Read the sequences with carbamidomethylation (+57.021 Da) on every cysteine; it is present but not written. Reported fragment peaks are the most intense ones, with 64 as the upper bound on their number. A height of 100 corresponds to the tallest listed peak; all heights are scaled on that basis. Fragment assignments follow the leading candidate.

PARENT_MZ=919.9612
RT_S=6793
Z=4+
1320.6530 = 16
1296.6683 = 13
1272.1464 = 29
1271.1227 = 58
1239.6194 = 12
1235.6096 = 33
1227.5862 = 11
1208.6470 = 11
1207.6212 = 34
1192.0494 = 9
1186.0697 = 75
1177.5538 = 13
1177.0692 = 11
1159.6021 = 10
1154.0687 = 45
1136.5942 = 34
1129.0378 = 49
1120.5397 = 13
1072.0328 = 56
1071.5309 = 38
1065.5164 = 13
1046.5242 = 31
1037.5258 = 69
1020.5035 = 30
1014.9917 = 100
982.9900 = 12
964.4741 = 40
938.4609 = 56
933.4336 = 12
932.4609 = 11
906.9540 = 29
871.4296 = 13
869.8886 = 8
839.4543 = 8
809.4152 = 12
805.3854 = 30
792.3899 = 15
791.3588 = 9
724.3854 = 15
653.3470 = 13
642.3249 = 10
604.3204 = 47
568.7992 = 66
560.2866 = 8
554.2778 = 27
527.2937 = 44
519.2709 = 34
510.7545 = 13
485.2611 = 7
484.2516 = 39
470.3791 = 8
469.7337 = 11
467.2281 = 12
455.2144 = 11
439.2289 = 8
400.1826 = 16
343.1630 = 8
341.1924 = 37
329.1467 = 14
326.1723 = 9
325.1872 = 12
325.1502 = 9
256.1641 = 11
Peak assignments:
- 341.19: y3
- 527.29: y5
- 642.32: y6
- 805.39: y7
- 933.43: y8
- 467.23: y8++
- 1046.52: y9
- 1159.60: y10
- 1296.67: y11
- 871.43: y15++
- 906.95: y16++
- 964.47: y17++
- 1014.99: y18++
- 1071.53: y19++
- 1129.04: y20++
- 1186.07: y21++
- 1235.61: y22++
- 1271.12: y23++
- 1320.65: y24++
- 256.16: b3
- 484.25: b5
- 809.42: b8
- 938.46: b9
- 1037.53: b10
- 1136.59: b11
- 1207.62: b12
- 982.99: y18-CH4SO++
- 1120.54: y20-NH3++
- 1154.07: y21-CH4SO++
- 1177.07: y21-H2O++
- 1177.55: y21-NH3++
- 792.39: b8-NH3
- 1020.50: b10-NH3
- 326.17: internal-PEV
- 329.15: internal-VND
- 343.16: internal-NDL
- 400.18: internal-AVND
- 439.23: internal-LNNP
- 455.21: internal-PEVE
- 554.28: internal-PEVEV
- 653.35: internal-PEVEVV
- 1072.03: y19++ M+1
Likeliest peptide: AALNNPEVEVVAVNDLTDANM(+15.99)LAHLLQYDSVHGK 99%
Modified residues: oxidation on M21
Formula: C159H254N44O54S
Calculated mass: 3675.8203 Da
Error: -1.2 ppm
Bonds covered: 22 of 33
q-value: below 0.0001
Taxon: Bacillus subtilis
Precursor neutral mass: 3675.816 Da
Stretches of unproven order: A1-L3, P6-V8, N20-A23, S30-V31, H32-K34

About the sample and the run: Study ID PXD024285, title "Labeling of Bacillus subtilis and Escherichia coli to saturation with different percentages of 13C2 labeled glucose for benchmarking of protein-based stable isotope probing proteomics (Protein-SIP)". Organisms in this study: Escherichia coli and Bacillus subtilis subsp. subtilis 6051-HGW. Conditions of this sample: strain: ATCC 6051; material: cells; medium: Bacillus minimal medium with glucose; treatment: glucose-2-13C labeling; dose: 0% 13C2 glucose (natural abundance). The proteins were cleaved with trypsin. Data were collected with HCD fragmentation on Q Exactive Plus.